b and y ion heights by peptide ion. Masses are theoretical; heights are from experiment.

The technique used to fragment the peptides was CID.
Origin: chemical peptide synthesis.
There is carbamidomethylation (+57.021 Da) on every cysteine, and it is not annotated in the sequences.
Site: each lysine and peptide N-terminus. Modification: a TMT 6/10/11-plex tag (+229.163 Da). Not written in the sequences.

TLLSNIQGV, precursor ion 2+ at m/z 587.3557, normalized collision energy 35
* 175.108		445 [y2+]
* 303.166		3557 [y3+]
* 331.218		445 [b1+]
* 416.250		667 [y4+]
* 444.302		2001 [b2+]
* 530.293		1556 [y5+]
* 557.386		3779 [b3+]
* 617.325		1333 [y6+]
* 644.418		1111 [b4+]
* 730.409		445 [y7+]
* 758.461		5111 [b5+]
* 871.545		10000 [b6+]
* 999.604		2667 [b7+]
* 1056.625		445 [b8+]

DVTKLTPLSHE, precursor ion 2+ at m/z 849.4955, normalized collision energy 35
* 285.119		1600 [y2+]
* 345.197		2100 [b1+]
* 372.151		2000 [y3+]
* 444.266		800 [b2+]
* 485.235		300 [y4+]
* 508.331		1100 [b5++]
* 545.313		1500 [b3+]
* 558.855		4900 [b6++]
* 577.343		200 [y8++]
* 582.288		7202 [y5+]
* 607.381		700 [b7++]
* 627.866		300 [y9++]
* 663.924		7998 [b8++]
* 677.401		1801 [y10++]
* 683.336		2200 [y6+]
* 707.440		4900 [b9++]
* 775.969		5698 [b10++]
* 796.420		900 [y7+]
* 902.571		3101 [b4+]
* 1015.655		5098 [b5+]
* 1116.703		10000 [b6+]
* 1153.678		700 [y8+]
* 1213.756		200 [b7+]
* 1254.725		1400 [y9+]
* 1326.840		3000 [b8+]
* 1353.794		1600 [y10+]
* 1413.872		2400 [b9+]

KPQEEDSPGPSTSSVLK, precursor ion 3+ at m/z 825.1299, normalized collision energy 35
* 294.218		300 [b1++]
* 376.276		1801 [y1+]
* 406.773		300 [b3++]
* 471.295		900 [b4++]
* 489.360		2900 [y2+]
* 524.316		500 [y8++]
* 535.816		1100 [b5++]
* 552.827		100 [y9++]
* 587.428		2500 [b1+]
* 588.428		1700 [y3+]
* 593.329		10000 [b6++]
* 601.353		3000 [y10++]
* 636.845		2200 [b7++]
* 644.869		500 [y11++]
* 675.460		2000 [y4+]
* 685.372		1000 [b8++]
* 702.383		200 [y12++]
* 713.883		2600 [b9++]
* 762.492		2800 [y5+]
* 805.925		1000 [b11++]
* 812.539		800 [b3+]
* 856.449		700 [b12++]
* 863.540		1400 [y6+]
* 899.965		700 [b13++]
* 941.582		200 [b4+]
* 943.981		1200 [y16++]
* 950.572		500 [y7+]
* 993.015		1100 [b15++]
* 1047.625		1700 [y8+]
* 1049.557		1300 [b16++]
* 1070.625		400 [b5+]
* 1104.646		1700 [y9+]
* 1185.652		1899 [b6+]
* 1201.699		2200 [y10+]
* 1272.684		3601 [b7+]
* 1288.731		3201 [y11+]
* 1403.758		200 [y12+]
* 1426.758		400 [b9+]
* 1532.801		100 [y13+]
* 1886.954		100 [y16+]

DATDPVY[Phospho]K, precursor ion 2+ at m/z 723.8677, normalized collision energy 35
* 345.197		700 [b1+]
* 376.276		300 [y1+]
* 416.234		200 [b2+]
* 517.282		500 [b3+]
* 619.305		400 [y2+]
* 632.309		8999 [b4+]
* 815.427		10000 [y4+]
* 828.430		300 [b6+]
* 930.453		500 [y5+]
* 1031.501		300 [y6+]
* 1071.460		100 [b7+]
* 1102.538		700 [y7+]

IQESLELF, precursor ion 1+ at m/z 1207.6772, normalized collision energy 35
* 343.254		303 [b1+]
* 471.313		1212 [b2+]
* 600.355		2122 [b3+]
* 687.387		3635 [b4+]
* 800.472		2727 [b5+]
* 929.514		10000 [b6+]
* 1042.598		6060 [b7+]

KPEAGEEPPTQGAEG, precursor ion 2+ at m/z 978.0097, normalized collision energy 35
* 461.199		200 [y5+]
* 587.428		2900 [b1+]
* 600.337		600 [b7++]
* 648.864		600 [b8++]
* 659.299		400 [y7+]
* 697.390		100 [b9++]
* 747.914		700 [b10++]
* 756.352		9800 [y8+]
* 811.943		4600 [b11++]
* 813.523		1300 [b3+]
* 840.454		2400 [b12++]
* 875.972		2100 [b13++]
* 884.561		700 [b4+]
* 885.395		400 [y9+]
* 940.494		2900 [b14++]
* 941.582		3701 [b5+]
* 1070.625		1600 [b6+]
* 1071.459		800 [y11+]
* 1142.496		300 [y12+]
* 1199.667		10000 [b7+]
* 1296.720		500 [b8+]
* 1368.591		1700 [y14+]
* 1494.820		600 [b10+]